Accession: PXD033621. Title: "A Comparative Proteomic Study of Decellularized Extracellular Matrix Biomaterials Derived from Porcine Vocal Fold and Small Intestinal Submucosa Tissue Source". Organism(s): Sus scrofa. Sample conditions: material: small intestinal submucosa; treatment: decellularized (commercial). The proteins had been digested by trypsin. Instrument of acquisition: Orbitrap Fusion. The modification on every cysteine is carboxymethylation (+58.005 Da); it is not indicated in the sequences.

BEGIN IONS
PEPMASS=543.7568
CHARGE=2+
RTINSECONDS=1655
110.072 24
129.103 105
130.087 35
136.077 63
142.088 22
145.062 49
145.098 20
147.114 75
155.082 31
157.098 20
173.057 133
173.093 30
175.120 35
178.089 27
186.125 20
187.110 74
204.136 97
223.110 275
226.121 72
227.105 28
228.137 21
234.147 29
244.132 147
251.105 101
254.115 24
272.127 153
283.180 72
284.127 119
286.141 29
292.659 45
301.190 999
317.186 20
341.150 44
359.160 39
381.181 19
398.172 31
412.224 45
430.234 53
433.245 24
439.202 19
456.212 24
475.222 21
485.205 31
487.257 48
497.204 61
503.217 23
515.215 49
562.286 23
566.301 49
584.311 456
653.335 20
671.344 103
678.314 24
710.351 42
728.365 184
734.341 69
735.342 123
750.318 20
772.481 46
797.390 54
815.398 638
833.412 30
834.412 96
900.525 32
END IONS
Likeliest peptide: DGVSGSPGEPGK
Reliability: secure
Other possibilities: none
Mods: none | Bonds covered: 10 of 11 | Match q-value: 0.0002 | Precursor neutral mass: 1085.499 Da | Order taken from the database: D1-G2
Peak assignments:
129.103: y1-18
130.087: y1-17
145.062: a2
147.114: y1
155.082: internal PG
157.098: internal GV
173.057: b2
186.125: y2-18
187.110: y2-17
204.136: y2
227.105: internal EP
244.132: a3
254.115: b3-18
272.127: b3
283.180: y3-18
284.127: internal PGE
292.659: y6^2+
301.190: y3
341.150: b4-18
359.160: b4
381.181: internal PGEP
398.172: b5-18
412.224: y4-18
430.234: y4
475.222: a6
485.205: b6-18
487.257: y5
503.217: b6
566.301: y6-18
584.311: y6
653.335: y7-18
671.344: y7
710.351: y8-18
728.365: y8
797.390: y9-18
815.398: y9